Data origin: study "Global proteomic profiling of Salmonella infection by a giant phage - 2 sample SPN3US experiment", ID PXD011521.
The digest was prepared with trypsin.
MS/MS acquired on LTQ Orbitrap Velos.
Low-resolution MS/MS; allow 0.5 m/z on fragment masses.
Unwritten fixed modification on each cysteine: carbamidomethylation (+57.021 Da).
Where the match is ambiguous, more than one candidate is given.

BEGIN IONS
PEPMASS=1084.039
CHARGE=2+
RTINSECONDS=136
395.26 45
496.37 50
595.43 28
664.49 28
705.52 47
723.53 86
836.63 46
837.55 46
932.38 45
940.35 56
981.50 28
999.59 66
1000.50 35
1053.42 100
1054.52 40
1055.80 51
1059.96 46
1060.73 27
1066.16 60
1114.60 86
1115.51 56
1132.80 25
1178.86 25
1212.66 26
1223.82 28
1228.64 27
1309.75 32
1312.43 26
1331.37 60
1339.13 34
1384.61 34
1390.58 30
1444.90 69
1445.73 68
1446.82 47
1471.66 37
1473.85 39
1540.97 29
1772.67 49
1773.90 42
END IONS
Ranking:
* [Formyl]-LGLALAEDEIDYLQEAFTK (confidence 90%)
Chemical formula: C98H151N21O34
Calculated mass: 2166.0732 Da
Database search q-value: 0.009
Observed mass: 2166.063 Da
Assignments:
395.26 y3
496.37 b5
595.43 y5
723.53 y6
836.63 y7 or y14^2+
940.35 b9
981.50 y8-H2O
999.59 y8
1000.50 y8 iso1
1053.42 b10
1054.52 b10 iso1
1114.60 y9
1115.51 y9 iso1
1444.90 b13
1445.73 b13 iso1
1471.66 y12
1772.67 b16